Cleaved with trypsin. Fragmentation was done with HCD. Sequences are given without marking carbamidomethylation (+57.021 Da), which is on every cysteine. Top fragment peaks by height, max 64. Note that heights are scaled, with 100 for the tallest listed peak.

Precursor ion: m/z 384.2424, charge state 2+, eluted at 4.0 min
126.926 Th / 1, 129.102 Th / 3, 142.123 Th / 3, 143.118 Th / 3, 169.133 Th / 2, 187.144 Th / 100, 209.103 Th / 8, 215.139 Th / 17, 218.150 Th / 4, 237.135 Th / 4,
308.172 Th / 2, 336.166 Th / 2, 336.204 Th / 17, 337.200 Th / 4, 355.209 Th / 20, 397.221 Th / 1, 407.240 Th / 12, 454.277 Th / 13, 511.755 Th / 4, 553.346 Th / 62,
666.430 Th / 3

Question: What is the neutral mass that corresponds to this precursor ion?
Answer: Multiplying (m/z − 1.00728) by 2 gives a neutral mass of 766.470 Da.

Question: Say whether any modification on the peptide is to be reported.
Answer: No, none.

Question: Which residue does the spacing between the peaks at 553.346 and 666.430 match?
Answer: The spacing comes out at 113.084. That corresponds to leucine or isoleucine (L/I), residue mass 113.084.

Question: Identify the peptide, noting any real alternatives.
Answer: TIVVHAK
Reliability: 99%

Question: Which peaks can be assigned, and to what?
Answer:
  218.150 y2 +AK
  355.209 y3 +H
  454.277 y4 +V
  553.346 y5 +V
  666.430 y6 +I
  215.139 b2 +TI
  129.102 y1-H2O
  337.200 y3-H2O
  187.144 a2
  209.103 int(HA)
  237.135 int(VH)
  308.172 int(VHA)
  336.204 int(VVH)
  407.240 int(VVHA)

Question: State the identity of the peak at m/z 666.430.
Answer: Assignment for m/z 666.430: y6, i.e. the last 6 residues (IVVHAK), charge 1+.